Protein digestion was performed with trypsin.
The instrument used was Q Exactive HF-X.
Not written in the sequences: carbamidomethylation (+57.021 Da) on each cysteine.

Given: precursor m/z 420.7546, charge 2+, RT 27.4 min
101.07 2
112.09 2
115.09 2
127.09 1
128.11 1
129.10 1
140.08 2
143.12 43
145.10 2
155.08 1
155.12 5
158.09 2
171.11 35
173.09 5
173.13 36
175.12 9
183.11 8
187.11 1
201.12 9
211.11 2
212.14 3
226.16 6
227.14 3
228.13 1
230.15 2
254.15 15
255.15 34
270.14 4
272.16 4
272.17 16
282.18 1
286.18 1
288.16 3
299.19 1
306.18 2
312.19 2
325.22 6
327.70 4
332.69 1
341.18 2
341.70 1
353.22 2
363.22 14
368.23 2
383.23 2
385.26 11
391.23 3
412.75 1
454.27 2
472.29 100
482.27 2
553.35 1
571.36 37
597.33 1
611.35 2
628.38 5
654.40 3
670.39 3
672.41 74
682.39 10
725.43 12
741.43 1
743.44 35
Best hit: VAERLPR, highly likely, 85%
Modified residues: none | Chemical formula: C36H65N13O10 | Theoretical neutral mass: 839.4977 Da | Error: -3.7 ppm | Share of listed intensity explained: 26% | Bond coverage: 4 of 6 | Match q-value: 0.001 | Neutral mass: 839.495 Da | Residues whose order the peaks leave open: V1-A2, E3-R4
Explained peaks:
143.12 → a2
171.11 → b2
255.15 → y2-NH3
272.17 → y2
385.26 → y3
175.12 → y1
272.16 → a3
368.23 → y3-NH3
158.09 → y1-NH3
112.09 → imm(R-NH3)